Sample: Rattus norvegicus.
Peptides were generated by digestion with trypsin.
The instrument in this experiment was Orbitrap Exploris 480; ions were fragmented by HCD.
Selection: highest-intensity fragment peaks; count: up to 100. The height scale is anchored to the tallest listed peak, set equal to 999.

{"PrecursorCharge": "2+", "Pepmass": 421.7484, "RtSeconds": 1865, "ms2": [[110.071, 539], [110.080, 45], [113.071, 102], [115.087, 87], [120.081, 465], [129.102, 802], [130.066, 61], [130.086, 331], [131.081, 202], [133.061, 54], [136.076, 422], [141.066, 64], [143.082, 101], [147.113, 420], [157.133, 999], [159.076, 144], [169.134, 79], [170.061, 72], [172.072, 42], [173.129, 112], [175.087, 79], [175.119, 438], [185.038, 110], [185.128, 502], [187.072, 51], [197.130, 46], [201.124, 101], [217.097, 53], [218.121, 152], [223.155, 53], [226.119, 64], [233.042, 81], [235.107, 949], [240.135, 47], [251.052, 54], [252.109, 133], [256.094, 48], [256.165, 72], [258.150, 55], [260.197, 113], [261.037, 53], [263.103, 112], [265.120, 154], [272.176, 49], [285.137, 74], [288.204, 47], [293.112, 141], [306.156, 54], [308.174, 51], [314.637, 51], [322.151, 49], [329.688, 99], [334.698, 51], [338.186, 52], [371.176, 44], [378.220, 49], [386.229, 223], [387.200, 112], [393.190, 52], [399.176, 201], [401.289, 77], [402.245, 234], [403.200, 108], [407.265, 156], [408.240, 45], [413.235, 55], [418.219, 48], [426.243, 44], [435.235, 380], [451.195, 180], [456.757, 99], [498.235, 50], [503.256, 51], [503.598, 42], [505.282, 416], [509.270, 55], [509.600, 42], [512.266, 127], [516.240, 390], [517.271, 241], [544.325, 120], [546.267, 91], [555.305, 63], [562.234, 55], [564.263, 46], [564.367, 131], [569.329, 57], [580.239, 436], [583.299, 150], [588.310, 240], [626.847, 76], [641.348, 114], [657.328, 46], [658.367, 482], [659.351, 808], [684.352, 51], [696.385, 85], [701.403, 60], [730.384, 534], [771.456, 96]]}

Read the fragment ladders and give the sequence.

Precursor m/z = 421.7484, charge = 2+, neutral mass = 841.482 Da.

Beginning at water plus a proton (19.018), read the y ions from the C-terminus:
y1 147.113: +128.095 = K
y2 260.197: +113.084 = L/I
y3 407.265: +147.068 = F
y4 544.325: +137.060 = H
y5 658.367: +114.042 = N
y6 771.456: +113.089 = L/I
MH+ exceeds the last y ion by 71.03, corresponding to A

We read the b series from the N-terminus, starting from a proton (1.007):
b2 185.128: +184.121 = tentatively A + L/I, order unknown
b? 583.299: +398.171 = residues left unassigned
b? 696.385: +113.086 = L/I
Delta (MH+ - H2O - last b): 128.09 = K

ALNHFLK matches; calculated mass 841.481 Da. Caveat: nothing in these steps tells L from I.

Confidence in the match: 99%
Fragment matches: 147.113 = y1, 260.197 = y2, 407.265 = y3, 544.325 = y4, 658.367 = y5, 329.688 = y5++, 771.456 = y6, 386.229 = y6++, 185.128 = b2, 583.299 = b5, 696.385 = b6, 129.102 = y1-H2O, 130.086 = y1-NH3, 418.219 = b4-H2O, 157.133 = a2, 555.305 = a5, 413.235 = precursor-NH3++, 399.176 = int(NHF), 110.071 = Imm-H, 120.081 = Imm-F